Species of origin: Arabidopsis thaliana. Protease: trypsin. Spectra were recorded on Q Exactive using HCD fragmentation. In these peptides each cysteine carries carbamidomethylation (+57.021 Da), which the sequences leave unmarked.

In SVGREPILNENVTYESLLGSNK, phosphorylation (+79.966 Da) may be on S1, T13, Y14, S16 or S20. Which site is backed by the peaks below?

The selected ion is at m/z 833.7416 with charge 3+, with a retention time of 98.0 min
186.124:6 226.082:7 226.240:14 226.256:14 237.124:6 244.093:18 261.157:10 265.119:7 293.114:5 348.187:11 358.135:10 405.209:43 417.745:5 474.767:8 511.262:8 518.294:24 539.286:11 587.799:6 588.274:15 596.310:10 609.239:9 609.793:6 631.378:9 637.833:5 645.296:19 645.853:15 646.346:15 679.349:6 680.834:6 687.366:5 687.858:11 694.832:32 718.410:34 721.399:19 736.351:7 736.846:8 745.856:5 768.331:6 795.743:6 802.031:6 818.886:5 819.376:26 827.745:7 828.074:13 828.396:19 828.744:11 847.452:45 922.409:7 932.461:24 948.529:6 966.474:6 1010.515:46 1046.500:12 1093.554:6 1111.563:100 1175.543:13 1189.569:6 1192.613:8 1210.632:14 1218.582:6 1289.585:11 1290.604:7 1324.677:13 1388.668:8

A fit to b12++ at 694.832, b7 at 819.376 and y10 at 1111.563 is obtained with S1 and not with T13. The ions b12++ at 694.832, y9 at 1010.515 and y10 at 1111.563 fit S1 and not Y14. The assignment to S1 agrees with y8 at 847.452, y9 at 1010.515 and y10 at 1111.563, while the assignment to S16 does not. The site is S1: S[+79.9663]VGREPILNENVTYESLLGSNK.

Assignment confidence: very strong, 99%
Fragment annotation:
226.082	int NE-H2O
237.124	int TY-CO
244.093	int NE
261.157	y2
265.119	int TY
293.114	int YE
348.187	y3
358.135	int NEN
405.209	y4
417.745	b8-H3PO4++
474.767	b9-H3PO4++
511.262	b5-H3PO4
518.294	y5
539.286	b10-H3PO4++
588.274	b10++
596.310	b11-H3PO4++
609.239	b5
631.378	y6
645.296	b11++
694.832	b12++
718.410	y7
721.399	b7-H3PO4
736.351	b13-H2O++
736.846	b13-NH3++
819.376	b7
827.745	p-H2O+++
828.074	p-NH3+++
847.452	y8
932.461	b8
948.529	b9-H3PO4
1010.515	y9
1046.500	b9
1093.554	y10-H2O
1111.563	y10
1175.543	b10
1192.613	y11-H2O
1210.632	y11
1289.585	b11
1324.677	y12
1388.668	b12